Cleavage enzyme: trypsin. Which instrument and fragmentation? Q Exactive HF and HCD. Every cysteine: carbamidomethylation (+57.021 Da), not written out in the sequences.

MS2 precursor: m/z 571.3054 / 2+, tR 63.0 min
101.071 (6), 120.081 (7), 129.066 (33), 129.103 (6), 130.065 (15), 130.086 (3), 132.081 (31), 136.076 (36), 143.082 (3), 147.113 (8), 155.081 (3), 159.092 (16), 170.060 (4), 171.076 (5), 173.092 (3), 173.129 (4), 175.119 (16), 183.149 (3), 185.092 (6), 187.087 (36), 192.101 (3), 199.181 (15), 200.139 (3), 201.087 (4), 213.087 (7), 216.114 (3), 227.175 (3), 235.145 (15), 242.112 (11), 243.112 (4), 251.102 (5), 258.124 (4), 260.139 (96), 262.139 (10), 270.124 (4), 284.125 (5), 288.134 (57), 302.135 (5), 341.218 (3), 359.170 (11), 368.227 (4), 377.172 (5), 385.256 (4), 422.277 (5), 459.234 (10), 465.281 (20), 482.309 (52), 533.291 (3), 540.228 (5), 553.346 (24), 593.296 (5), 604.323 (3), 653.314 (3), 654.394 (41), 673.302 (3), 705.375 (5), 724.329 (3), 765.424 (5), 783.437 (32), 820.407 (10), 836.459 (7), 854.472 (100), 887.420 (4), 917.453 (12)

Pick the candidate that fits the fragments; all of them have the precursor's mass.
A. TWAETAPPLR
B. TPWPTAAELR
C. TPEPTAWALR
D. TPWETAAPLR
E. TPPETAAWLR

Answer: A
Matches among the b and y ions: 9 for A, 1 for B, 1 for C, 2 for D and 1 for E.

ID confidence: near certain, 99%
Peaks accounted for: int(TA-H2O) (155.081), imm. W (159.092), int(TA) (173.092), y1 (175.119), int(AE) (201.087), int(WA) (258.124), a2 (260.139), b2-H2O (270.124), int(AET-H2O) (284.125), b2 (288.134), int(AET) (302.135), b3 (359.170), y3-NH3 (368.227), y3 (385.256), y4-NH3 (465.281), y4 (482.309), y5 (553.346), y6 (654.394), y7-H2O (765.424), y7 (783.437), y8-H2O (836.459), y8 (854.472)